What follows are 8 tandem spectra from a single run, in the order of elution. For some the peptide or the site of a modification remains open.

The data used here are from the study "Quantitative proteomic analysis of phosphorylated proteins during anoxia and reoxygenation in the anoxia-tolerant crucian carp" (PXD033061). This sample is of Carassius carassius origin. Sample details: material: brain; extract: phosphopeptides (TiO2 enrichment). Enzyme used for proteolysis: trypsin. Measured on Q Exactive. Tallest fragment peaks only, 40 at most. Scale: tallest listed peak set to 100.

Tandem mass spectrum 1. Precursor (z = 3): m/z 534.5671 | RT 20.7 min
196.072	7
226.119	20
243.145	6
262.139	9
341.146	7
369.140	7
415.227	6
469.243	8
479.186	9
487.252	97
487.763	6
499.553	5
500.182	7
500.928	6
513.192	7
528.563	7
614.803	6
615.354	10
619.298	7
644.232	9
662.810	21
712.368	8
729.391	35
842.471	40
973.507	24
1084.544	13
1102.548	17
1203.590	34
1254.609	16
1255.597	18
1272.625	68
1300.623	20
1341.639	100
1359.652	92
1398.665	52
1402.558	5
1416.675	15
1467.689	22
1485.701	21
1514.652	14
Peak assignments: 487.25 is y4, 1359.65 is y12-18, 1272.63 is y11-18, 842.47 is y7, 729.39 is y6, 1203.59 is y10, 973.51 is y8, 226.12 is int. PQ, 1102.55 is y9, 1416.68 is y13-18, 1084.54 is y9-18, 615.35 is y5, 262.14 is y2, 469.24 is y4-18, 712.37 is y6-17, 341.15 is int. PQD, 528.56 is precursor-18^3, 243.15 is int. NK
Candidates, best first:
1) S(+79.97)GSSTEMLNKPQDK (confidence 0.55)
2) SGS(+79.97)STEMLNKPQDK (confidence 0.30)
3) SGSS(+79.97)TEMLNKPQDK (confidence 0.10)
The site of the modification is ambiguous.

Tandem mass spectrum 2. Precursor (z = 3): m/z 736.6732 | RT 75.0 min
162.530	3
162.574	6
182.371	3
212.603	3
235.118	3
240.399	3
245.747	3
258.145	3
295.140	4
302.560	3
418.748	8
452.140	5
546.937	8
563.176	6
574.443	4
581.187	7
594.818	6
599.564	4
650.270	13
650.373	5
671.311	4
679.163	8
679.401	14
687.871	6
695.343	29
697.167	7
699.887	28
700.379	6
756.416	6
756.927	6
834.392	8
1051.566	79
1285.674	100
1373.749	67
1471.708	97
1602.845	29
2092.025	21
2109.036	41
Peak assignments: 1285.67 is y12, 1051.57 is y10, 699.89 is y13^2, 679.16 is b6-18, 697.17 is b6, 756.42 is y14^2, 594.82 is y11^2
Candidates, best first:
1) (-17.03)-QSS(+79.97)DSELLPHPPSTGPSRPR (confidence 0.40)
2) (-17.03)-QS(+79.97)SDSELLPHPPSTGPSRPR (confidence 0.30)
3) (-17.03)-QSSDS(+79.97)ELLPHPPSTGPSRPR (confidence 0.20)
The site of the modification is ambiguous.

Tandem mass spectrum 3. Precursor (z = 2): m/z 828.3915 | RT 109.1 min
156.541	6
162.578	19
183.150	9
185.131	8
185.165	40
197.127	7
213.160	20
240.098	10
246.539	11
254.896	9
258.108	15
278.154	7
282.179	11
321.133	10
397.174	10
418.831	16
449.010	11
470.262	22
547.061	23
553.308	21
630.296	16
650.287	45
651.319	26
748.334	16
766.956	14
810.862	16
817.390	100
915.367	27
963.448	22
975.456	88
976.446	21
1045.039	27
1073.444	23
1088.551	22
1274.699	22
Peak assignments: 817.39 is y7-98, 975.46 is y9-98, 185.17 is a2, 915.37 is y7, 651.32 is y5, 1073.44 is y9, 470.26 is b4, 1088.55 is y10-98, 213.16 is b2, 258.11 is int. EQ, 240.10 is int. EQ-18, 278.15 is y2
Candidates, best first:
1) VIEQLGTPS(+79.97)PEFMK (confidence 0.90)

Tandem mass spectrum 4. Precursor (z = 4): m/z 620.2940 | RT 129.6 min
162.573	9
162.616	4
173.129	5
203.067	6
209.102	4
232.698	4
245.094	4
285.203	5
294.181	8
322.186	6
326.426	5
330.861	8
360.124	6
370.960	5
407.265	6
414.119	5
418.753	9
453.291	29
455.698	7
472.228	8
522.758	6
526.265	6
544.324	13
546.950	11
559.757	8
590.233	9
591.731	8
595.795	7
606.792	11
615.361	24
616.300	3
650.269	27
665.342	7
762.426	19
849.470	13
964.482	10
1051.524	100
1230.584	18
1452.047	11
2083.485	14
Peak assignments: 1051.52 is y9, 453.29 is b4-98, 615.36 is y5, 762.43 is y6, 1230.58 is b11-98, 849.47 is y7, 544.32 is y4, 964.48 is y8, 294.18 is y2, 472.23 is b8-98^2, 665.34 is b12-98^2, 595.80 is precursor-98^4, 455.70 is b7^2, 526.27 is y9^2, 322.19 is int. AHL, 203.07 is int. SD, 407.27 is y3, 360.12 is int. PM(+15.99)D, 285.20 is b2, 209.10 is int. AH, 245.09 is int. PM(+15.99)
Candidates, best first:
1) RKS(+79.97)VPM(+15.99)DMSSLVSDSFAHLFK (confidence 0.90)
2) RKS(+79.97)VPMDM(+15.99)SSLVSDSFAHLFK (confidence 0.10)
The site of the modification is ambiguous.

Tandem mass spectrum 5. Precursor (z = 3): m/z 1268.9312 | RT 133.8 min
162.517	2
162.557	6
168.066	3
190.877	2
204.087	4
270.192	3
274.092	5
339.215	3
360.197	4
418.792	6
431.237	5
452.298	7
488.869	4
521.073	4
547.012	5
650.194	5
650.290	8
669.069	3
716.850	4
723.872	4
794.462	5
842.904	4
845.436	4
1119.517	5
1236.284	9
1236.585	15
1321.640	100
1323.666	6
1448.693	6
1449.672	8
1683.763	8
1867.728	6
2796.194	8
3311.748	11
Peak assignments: 1321.64 is y12, 1236.28 is precursor-98^3, 452.30 is b4-98, 1448.69 is b14, 794.46 is y7, 1119.52 is b9, 431.24 is y4, 716.85 is y13-17^2, 360.20 is y3, 339.22 is b3-98, 270.19 is b2
Candidates, best first:
1) RLS(+79.97)LPNTAWGSGGAGGLEMSVYAQPGEEDHLLAANR (confidence 0.75)
2) RLSLPNT(+79.97)AWGSGGAGGLEMSVYAQPGEEDHLLAANR (confidence 0.05)
The site of the modification is ambiguous.

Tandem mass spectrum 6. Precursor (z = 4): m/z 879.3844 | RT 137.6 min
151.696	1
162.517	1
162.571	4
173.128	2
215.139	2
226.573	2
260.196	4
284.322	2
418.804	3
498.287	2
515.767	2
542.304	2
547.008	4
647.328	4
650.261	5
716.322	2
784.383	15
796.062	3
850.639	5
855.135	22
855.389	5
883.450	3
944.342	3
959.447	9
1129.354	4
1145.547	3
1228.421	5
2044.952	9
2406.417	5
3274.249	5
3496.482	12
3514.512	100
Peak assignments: 3514.51 is precursor, 784.38 is y6, 2044.95 is y17, 1228.42 is b10, 1129.35 is b9, 260.20 is y2, 647.33 is y5, 1145.55 is y9, 883.45 is y7, 796.06 is y20^3, 515.77 is y8^2
Candidates, best first:
1) KSDS(+79.97)EEEEDVIEKAELEEAEDFVHEEELK (confidence 0.45)
2) KS(+79.97)DSEEEEDVIEKAELEEAEDFVHEEELK (confidence 0.45)
The site of the modification is ambiguous.

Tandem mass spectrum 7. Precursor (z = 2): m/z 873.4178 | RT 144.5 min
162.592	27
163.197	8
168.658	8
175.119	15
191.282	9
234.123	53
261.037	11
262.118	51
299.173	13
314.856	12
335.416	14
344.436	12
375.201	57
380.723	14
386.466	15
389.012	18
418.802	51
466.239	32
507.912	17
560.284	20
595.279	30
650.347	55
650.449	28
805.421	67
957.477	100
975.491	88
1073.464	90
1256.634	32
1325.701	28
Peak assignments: 1073.46 is y8, 975.49 is y8-98, 805.42 is y6, 375.20 is b3, 234.12 is a2, 262.12 is b2, 466.24 is y3, 595.28 is y4, 560.28 is b5, 175.12 is y1, 299.17 is int. LNA
Candidates, best first:
1) NFLNALTS(+79.97)PIEYQR (confidence 0.85)
2) NFLNALT(+79.97)SPIEYQR (confidence 0.10)
The site of the modification is ambiguous.

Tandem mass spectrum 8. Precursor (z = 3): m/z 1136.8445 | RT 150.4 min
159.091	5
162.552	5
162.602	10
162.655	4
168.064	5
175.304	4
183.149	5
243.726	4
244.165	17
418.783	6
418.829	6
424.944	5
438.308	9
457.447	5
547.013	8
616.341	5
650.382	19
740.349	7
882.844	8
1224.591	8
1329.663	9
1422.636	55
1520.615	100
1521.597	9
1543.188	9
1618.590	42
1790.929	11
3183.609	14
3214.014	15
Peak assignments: 1520.62 is y13-98, 1618.59 is y13, 244.17 is y2, 1790.93 is b16, 438.31 is b4, 159.09 is imm W
Candidates, best first:
1) KVPIPEGLDLDAWINEPPSES(+79.97)ES(+79.97)EDEKPK (confidence 0.20)
2) KVPIPEGLDLDAWINEPPS(+79.97)ESES(+79.97)EDEKPK (confidence 0.20)
3) KVPIPEGLDLDAWINEPPS(+79.97)ES(+79.97)ESEDEKPK (confidence 0.20)
The site of the modification is ambiguous.